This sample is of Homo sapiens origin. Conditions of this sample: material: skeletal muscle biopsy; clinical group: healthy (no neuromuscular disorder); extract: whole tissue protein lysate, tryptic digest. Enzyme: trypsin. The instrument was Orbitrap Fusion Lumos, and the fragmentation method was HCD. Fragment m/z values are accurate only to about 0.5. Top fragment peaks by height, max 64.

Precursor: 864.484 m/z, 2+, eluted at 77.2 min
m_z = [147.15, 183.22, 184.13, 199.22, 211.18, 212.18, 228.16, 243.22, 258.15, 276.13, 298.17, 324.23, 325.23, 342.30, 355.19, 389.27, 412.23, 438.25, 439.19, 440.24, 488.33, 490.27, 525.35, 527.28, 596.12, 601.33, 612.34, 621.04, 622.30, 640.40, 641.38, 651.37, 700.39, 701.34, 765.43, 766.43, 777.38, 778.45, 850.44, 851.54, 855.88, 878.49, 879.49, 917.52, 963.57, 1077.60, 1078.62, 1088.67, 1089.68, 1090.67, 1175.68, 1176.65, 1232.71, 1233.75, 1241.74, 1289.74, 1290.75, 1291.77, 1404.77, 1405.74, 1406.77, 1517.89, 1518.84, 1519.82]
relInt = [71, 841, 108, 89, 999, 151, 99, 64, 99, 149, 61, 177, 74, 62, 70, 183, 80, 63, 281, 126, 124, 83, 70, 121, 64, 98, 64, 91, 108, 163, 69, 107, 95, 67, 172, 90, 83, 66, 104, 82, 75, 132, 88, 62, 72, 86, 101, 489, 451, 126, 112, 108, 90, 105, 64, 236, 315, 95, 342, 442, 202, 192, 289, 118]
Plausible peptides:
  PLIDGGSPIINYVIEK [very strong]
Mods: none
Formula: C80H130N18O24
Matched intensity: 56%
Cleavages seen: 13 of 15
From protein: Titin (TTN, Q8WZ42)
Location: 28316-28331
Taxon: Homo sapiens
Interpreted peaks:
147.15  y1
276.13  y2
389.27  y3
488.33  y4
651.37  y5
765.43  y6
878.49  y7
1088.67  y9
1175.68  y10
1232.71  y11
1289.74  y12
1404.77  y13
1517.89  y14
211.18  b2
324.23  b3
439.19  b4
640.40  b7
850.44  b9
963.57  b10
1077.60  b11
258.15  y2-H2O
622.30  b7-H2O
183.22  a2
525.35  a6
612.34  a7
641.38  b7 iso1
766.43  y6 iso1
879.49  y7 iso1